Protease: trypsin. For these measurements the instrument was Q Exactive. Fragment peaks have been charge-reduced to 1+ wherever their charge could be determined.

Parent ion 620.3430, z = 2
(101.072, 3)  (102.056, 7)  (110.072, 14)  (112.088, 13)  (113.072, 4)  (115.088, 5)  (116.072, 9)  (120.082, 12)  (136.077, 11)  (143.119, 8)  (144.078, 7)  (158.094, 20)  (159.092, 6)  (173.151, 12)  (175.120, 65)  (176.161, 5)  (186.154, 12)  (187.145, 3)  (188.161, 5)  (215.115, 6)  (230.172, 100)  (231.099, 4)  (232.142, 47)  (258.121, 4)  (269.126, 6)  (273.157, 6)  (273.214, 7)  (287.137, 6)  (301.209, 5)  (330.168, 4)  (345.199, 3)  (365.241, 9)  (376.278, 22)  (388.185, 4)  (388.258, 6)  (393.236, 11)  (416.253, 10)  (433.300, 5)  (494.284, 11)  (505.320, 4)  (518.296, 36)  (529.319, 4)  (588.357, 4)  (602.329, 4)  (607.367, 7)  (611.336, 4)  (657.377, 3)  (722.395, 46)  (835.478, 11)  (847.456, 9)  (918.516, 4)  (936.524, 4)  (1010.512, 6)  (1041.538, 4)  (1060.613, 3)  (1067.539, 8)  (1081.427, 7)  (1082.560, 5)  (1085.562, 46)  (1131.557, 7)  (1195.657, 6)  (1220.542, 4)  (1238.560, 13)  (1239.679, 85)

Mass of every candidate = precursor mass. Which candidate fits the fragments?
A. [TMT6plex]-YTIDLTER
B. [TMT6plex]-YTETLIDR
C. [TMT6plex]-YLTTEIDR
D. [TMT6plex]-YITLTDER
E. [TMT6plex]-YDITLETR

A: [TMT6plex]-YTIDLTER. Matching the b and y ions to the spectrum gives 9 for A, 4 for B, 4 for C, 5 for D and 6 for E.

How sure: 0.99
Fragment matches: immonium E at 102.056, immonium R-NH3 at 112.088, immonium Y at 136.077, y1-NH3 at 158.094, y1 at 175.120, whole tag at 230.172, y2-NH3 at 287.137, TID internal at 330.168, a1 at 365.241, y3-NH3 at 388.185, b1 at 393.236, b2 at 494.284, y4 at 518.296, b3 at 607.367, precursor-H2O(2+) at 611.336, b4 at 722.395, b5 at 835.478, y7 at 847.456, b6-H2O at 918.516, b6 at 936.524, precursor at 1239.679